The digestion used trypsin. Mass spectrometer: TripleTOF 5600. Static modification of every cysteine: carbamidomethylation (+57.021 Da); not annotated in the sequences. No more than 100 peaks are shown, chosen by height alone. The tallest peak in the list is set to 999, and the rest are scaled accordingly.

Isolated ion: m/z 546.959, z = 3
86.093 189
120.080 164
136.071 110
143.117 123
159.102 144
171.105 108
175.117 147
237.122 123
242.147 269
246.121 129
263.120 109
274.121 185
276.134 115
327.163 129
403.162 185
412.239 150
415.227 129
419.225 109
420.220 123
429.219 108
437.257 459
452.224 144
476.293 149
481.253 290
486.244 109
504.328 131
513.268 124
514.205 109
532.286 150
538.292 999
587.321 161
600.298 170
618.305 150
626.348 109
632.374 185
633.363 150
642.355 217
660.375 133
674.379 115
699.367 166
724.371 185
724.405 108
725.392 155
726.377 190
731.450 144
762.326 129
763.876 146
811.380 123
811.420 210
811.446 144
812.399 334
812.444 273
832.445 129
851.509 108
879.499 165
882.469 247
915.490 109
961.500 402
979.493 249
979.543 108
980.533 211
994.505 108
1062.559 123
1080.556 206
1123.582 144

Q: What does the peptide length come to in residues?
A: Residues: 14.

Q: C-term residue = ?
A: R, that is, arginine.

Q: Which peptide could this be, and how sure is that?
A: AVLQFTPASWTYVR
Estimated probability: 99%

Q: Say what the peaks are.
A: 86.093 -> immonium L/I, 120.080 -> immonium F, 143.117 -> a2, 175.117 -> y1, 420.220 -> y3-NH3, 437.257 -> y3, 481.253 -> y8-H2O++, 538.292 -> y4, 632.374 -> a6, 642.355 -> b6-H2O, 660.375 -> b6, 724.371 -> y5, 726.377 -> y12-NH3++, 811.420 -> y6, 811.446 -> b8-NH3, 915.490 -> b9, 961.500 -> y8-H2O, 979.493 -> y8, 1080.556 -> y9

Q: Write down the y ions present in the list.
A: y1, y3, y4, y5, y6, y8 and y9.

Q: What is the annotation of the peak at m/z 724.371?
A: The peak at m/z 724.371 comes from y5, that is, the last 5 residues (WTYVR), charge 1+.

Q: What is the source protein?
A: Phosphatidylserine synthase 1 (PTDSS1, P48651), residues 263 to 276.